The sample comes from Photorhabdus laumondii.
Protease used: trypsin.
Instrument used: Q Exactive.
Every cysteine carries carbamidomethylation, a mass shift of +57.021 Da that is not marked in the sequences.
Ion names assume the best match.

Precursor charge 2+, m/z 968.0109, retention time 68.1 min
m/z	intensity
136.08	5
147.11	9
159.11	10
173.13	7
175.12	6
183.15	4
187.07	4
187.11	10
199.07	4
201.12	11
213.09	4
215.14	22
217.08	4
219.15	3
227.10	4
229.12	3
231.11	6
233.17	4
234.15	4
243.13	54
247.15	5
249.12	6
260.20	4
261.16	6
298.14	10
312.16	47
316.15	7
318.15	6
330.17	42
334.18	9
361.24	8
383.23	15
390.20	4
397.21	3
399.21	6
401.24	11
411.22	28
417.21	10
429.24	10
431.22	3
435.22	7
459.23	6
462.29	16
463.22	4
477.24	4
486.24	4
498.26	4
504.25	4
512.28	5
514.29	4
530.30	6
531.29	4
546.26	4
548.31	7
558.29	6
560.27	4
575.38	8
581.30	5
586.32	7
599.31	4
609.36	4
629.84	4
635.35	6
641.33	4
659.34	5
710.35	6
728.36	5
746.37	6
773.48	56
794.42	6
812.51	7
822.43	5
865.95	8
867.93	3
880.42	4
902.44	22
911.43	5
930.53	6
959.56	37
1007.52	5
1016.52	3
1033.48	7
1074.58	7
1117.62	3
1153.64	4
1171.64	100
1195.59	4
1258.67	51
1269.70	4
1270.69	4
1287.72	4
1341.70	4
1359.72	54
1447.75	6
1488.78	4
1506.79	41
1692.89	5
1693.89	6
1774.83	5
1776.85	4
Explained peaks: 147.11 y1 | 159.11 SV-CO internal | 187.11 SV internal | 199.07 ES-H2O internal | 213.09 PD internal | 215.14 a2 | 217.08 ES internal | 219.15 VF-CO internal | 231.11 FT-H2O internal | 243.13 b2 | 247.15 VF internal | 249.12 FT internal | 260.20 y2 | 298.14 ESV-H2O internal | 312.16 b3-H2O | 316.15 ESV internal | 330.17 b3 | 334.18 SVF internal | 361.24 y3 | 401.24 a4 | 411.22 b4-H2O | 429.24 b4 | 435.22 SVFT internal | 462.29 y4 | 463.22 ESVF internal | 514.29 PTLTT internal | 558.29 b5-H2O | 575.38 y5 | 586.32 y10++ | 629.84 y11++ | 659.34 b6-H2O | 710.35 PDWPTL internal | 746.37 b7-H2O | 773.48 y7 | 959.56 y8 | 1074.58 y9 | 1153.64 y10-H2O | 1171.64 y10 | 1258.67 y11 | 1341.70 y12-H2O | 1359.72 y12 | 1488.78 y13-H2O | 1506.79 y13 | 1692.89 y15 | 1693.89 y15 iso1
Sequence: LESVFTSPDWPTLTTIK
Conf.: secure, 99%
PTMs: none
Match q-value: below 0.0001
From protein: Insecticidal toxin complex protein TccB (GPY51_13265, A0A6L9JTC1)
Position in protein: 594-610
Observed mass: 1934.007 Da